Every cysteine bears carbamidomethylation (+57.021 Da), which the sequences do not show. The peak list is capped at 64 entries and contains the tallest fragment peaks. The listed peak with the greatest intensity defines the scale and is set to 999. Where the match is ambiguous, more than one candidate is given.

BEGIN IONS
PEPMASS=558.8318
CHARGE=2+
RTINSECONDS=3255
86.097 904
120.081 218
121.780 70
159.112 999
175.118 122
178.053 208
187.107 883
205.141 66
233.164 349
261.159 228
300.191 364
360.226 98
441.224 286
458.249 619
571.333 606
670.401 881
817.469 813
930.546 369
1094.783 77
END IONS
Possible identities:
#1 SVLFVIPWR (0.99)
Calculated mass: 1115.6492 Da | Error: -0.1 ppm | Protein's organism: Amycolatopsis mediterranei | Order not shown by the fragments: S1-V2, P7-W8
Labelled peaks:
m/z 86.097: Imm-L/I
m/z 120.081: Imm-F
m/z 159.112: a2
m/z 175.118: y1
m/z 187.107: b2
m/z 233.164: internal LF-CO
m/z 261.159: internal LF
m/z 300.191: b3
m/z 360.226: internal VLF
m/z 441.224: y3-NH3
m/z 458.249: y3
m/z 571.333: y4
m/z 670.401: y5
m/z 817.469: y6
m/z 930.546: y7

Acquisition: Organism of origin: Amycolatopsis mediterranei S699. Experimental condition: material: cells. The protease here was trypsin. The measurements were made on Q Exactive.